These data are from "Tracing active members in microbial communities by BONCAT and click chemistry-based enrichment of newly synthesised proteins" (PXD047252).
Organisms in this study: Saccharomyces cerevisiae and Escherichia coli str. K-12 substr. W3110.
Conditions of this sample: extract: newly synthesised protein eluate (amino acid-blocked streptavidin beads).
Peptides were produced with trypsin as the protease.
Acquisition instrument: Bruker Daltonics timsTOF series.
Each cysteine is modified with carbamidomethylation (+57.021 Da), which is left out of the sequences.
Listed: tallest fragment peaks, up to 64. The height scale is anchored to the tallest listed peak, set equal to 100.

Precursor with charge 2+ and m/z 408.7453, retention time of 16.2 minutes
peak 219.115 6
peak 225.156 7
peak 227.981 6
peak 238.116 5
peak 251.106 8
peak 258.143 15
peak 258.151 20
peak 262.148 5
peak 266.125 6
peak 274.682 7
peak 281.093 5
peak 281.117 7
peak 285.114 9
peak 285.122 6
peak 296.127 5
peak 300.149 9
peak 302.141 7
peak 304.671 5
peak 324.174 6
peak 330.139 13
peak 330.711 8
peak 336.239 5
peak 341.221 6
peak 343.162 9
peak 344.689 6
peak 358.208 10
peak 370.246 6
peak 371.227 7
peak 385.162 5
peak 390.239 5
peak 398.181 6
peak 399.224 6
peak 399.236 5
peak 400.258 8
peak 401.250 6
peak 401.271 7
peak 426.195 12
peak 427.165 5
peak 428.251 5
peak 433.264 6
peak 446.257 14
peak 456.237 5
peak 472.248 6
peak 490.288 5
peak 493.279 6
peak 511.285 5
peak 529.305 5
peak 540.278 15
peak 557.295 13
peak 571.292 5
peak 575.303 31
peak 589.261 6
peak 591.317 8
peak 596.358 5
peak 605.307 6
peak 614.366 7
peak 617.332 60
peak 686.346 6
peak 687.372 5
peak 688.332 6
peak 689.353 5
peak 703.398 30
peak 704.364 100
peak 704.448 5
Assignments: 446.257 y4 | 575.303 y5 | 703.398 y6 | 371.227 b3 | 428.251 b4 | 258.143 y2-H2O | 557.295 y5-H2O | 225.156 b2-NH3 | 400.258 a4
Assignment: LKEGIEK
Assignment confidence: highly likely, 95%
Mods: none | Elemental formula: C36H65N9O12 | Backbone bonds with an ion: 4 of 6 | Peptide ends: one end was not made by the enzyme